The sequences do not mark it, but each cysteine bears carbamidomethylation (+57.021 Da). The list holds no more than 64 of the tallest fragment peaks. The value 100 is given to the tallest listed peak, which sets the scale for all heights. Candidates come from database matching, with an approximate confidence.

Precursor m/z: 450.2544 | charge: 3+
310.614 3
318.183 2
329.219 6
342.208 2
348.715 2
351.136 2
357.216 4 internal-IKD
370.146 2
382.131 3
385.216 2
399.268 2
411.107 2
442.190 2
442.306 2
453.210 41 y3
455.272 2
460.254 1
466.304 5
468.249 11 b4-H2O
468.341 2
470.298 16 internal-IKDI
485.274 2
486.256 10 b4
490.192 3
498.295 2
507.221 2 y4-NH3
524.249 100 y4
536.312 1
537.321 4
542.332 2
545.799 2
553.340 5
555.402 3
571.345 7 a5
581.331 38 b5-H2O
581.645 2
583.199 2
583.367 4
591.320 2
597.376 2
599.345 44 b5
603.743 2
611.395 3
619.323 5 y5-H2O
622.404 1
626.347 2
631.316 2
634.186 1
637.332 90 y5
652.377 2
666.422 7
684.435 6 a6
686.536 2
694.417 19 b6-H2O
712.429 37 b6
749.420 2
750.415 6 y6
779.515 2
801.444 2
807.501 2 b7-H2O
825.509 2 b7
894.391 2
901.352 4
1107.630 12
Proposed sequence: EIKDILLAYDR (secure)
Formula: C61H101N15O19
Calculated monoisotopic mass: 1347.7398 Da
Mass error: +1.2 ppm
Share of listed intensity explained: 79%
Bond coverage: 5 of 10
Order not shown by the fragments: E1-D4, Y9-R11

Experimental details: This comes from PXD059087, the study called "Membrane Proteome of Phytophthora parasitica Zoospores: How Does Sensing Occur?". The sample originates from Phytophthora nicotianae. Enzyme used for proteolysis: trypsin. The experiment used timsTOF Pro as its mass spectrometer.